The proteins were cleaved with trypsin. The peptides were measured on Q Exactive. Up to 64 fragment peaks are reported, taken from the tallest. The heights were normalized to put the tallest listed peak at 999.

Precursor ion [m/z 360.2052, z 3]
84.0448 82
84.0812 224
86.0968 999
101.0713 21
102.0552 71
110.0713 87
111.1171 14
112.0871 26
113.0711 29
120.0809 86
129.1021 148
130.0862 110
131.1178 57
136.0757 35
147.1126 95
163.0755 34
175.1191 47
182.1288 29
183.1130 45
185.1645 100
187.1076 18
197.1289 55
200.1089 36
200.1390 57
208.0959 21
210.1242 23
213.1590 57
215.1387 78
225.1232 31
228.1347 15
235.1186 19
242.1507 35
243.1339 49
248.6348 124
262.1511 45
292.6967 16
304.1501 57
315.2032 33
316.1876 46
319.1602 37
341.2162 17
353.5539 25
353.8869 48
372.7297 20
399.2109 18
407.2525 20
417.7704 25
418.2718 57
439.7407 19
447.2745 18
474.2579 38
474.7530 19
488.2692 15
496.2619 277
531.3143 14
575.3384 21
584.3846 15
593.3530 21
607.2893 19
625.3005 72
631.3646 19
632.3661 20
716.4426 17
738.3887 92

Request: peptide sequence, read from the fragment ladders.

With a charge of 3+, the precursor at m/z 360.2052 amounts to 1077.594 Da as a neutral molecule.

Here is the y series, read from the C-terminus and starting from water plus a proton (19.018):
y1 175.1191: +156.1013 = R
y2 262.1511: +87.0320 = S
y3 399.2109: +137.0598 = H
y4 496.2619: +97.0510 = P
y5 625.3005: +129.0386 = E
y6 738.3887: +113.0882 = L/I
Remaining mass between the last y ion and MH+: 340.21 = unidentified residues

Take a proton (1.007) as the start and read the b series from the N-terminus:
b2 242.1507: +241.1434 = tentatively L/I + Q, order unknown
b3 341.2162: +99.0655 = V

Combined: {241.1434}VLEPHSR. These steps give only the mass of each gap. I and L are not distinguished.

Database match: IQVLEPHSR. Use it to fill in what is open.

Gap 241.1434 -> IQ (241.143)
Calculated mass 1077.593 Da; observed 1077.594 Da.

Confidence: secure
Fragment annotation: imm(L/I) at 86.0968 | y4 at 496.2619 | y4++ at 248.6348 | internal VL-CO at 185.1645 | y6 at 738.3887 | imm(H) at 110.0713 | imm(E-H2O) at 84.0448 | internal LE-CO at 215.1387 | y5 at 625.3005 | imm(E) at 102.0552 | y5-H2O++ at 304.1501 | internal VL at 213.1590 | internal QV-CO at 200.1390 | internal LE at 243.1339 | y1 at 175.1191 | y2 at 262.1511 | y8-H2O++ at 474.2579 | y3++ at 200.1089 | b2 at 242.1507 | b2-NH3 at 225.1232 | imm(R-NH3) at 112.0871 | imm(Q) at 101.0713 | y8-NH3++ at 474.7530 | y5-H2O at 607.2893 | internal PH at 235.1186 | y3 at 399.2109 | b3 at 341.2162 | internal QV at 228.1347